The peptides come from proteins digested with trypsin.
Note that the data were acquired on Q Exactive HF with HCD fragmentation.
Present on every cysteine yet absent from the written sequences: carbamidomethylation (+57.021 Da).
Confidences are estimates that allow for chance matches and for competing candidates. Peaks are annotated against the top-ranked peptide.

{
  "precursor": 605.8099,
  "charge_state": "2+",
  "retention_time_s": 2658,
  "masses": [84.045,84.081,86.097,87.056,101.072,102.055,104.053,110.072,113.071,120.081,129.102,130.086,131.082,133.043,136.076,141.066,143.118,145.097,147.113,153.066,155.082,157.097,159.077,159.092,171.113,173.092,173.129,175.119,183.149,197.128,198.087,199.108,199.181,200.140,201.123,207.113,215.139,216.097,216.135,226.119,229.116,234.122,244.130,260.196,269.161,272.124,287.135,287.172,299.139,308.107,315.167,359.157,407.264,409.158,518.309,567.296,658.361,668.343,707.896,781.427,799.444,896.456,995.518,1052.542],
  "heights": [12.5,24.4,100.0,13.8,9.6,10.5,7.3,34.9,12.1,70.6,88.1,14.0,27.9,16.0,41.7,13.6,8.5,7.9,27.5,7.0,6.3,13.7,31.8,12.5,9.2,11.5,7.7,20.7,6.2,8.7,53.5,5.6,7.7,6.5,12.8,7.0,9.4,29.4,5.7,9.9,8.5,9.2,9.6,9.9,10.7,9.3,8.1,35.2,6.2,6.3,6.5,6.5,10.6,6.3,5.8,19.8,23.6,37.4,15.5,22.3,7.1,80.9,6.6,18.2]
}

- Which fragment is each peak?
  immonium K-NH3 at 84.08, immonium L/I at 86.10, immonium F at 120.08, y1-H2O at 129.10, y1-NH3 at 130.09, a2 at 131.08, immonium C(cam) at 133.04, b2-H2O at 141.07, y1 at 147.11, int GV at 157.10, b2 at 159.08, int LT-H2O at 197.13, b3-H2O at 198.09, int DL-CO at 201.12, int LT at 215.14, b3 at 216.10, int SGV-H2O at 226.12, int DL at 229.12, int SGV at 244.13, y2 at 260.20, int GVD at 272.12, a4 at 287.17, int CF at 308.11, b4 at 315.17, int SGVD at 359.16, y3 at 407.26, y4 at 567.30, y5 at 668.34, y6 at 781.43, y7 at 896.46, y8 at 995.52, y9 at 1052.54

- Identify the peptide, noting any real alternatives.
  ASGVDLTCFLK (firm)

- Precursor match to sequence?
  Calculated m/z: 605.8105; error: -0.9 ppm.